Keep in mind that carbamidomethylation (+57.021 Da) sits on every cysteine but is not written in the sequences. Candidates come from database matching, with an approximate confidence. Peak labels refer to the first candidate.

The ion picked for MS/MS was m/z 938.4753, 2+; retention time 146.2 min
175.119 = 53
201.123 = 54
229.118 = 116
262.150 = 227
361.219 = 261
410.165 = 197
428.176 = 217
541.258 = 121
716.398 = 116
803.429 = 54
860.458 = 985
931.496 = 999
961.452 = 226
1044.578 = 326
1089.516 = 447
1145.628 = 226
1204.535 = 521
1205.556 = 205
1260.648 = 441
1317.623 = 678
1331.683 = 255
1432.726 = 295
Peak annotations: y1 at 175.119, a2 at 201.123, b2 at 229.118, y2 at 262.150, y3 at 361.219, y7 at 716.398, y8 at 803.429, y9 at 860.458, y10 at 931.496, y11 at 1044.578, y12 at 1145.628, y13 at 1260.648, y14 at 1331.683, y15 at 1432.726
Call: DLSQTADTLAGSGQAVVSR (near certain)
Modifications: none | Molecular formula: C76H130N24O31 | Precursor error: +1.4 ppm | Explained intensity: 63% | Backbone bonds with an ion: 13 of 18 | Species: Pseudomonas putida | Order not shown by the fragments: D1-L2, S3-Q4, G13-V16

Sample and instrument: Sample source (organism): Pseudomonas putida KT2440. The sample: strain: PaW85 (KT2440 isogenic); material: whole cells; genotype: wild type; medium: M9 glucose + casamino acids; time: mid-log phase. Proteins were proteolysed with trypsin. Source instrument: LTQ Orbitrap XL.